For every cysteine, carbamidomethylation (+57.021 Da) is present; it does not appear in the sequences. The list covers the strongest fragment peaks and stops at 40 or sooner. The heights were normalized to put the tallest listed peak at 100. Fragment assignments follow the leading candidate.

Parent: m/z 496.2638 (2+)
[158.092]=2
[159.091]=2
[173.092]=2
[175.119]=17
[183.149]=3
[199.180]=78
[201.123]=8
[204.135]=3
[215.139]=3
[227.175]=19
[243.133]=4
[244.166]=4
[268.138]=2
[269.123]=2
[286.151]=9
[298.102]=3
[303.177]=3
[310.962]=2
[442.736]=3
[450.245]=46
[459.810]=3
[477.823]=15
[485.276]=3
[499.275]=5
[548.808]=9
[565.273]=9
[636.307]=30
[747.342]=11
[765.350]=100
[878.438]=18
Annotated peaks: 175.119 y1 +R, 303.177 y2 +Q, 450.245 y3 +F, 565.273 y4 +D, 636.307 y5 +A, 765.350 y6 +E, 878.438 y7 +I, 227.175 b2 +II, 158.092 y1-NH3, 286.151 y2-NH3, 747.342 y6-H2O, 199.180 a2, 215.139 IE-CO internal, 243.133 IE internal
Likeliest peptide: IIEADFQR - 99%
Formula: C44H70N12O14 | Calculated monoisotopic mass: 990.5134 Da | Intensity explained: 83% | Bonds covered: 7 of 7 | From protein: L-cysteine desulfhydrase Cds1 (cds1, Q9I4R3) | Location: 15-22 | Neutral mass: 990.513 Da | Order taken from the database: none

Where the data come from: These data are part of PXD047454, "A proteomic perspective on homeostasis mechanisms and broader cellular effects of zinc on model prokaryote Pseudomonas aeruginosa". Source species: Pseudomonas aeruginosa PAO1. Sample conditions: material: cells; medium: M9 minimal medium; time: 16 h (mid-log phase). Digestion was done with trypsin. Note that the instrument was Q Exactive.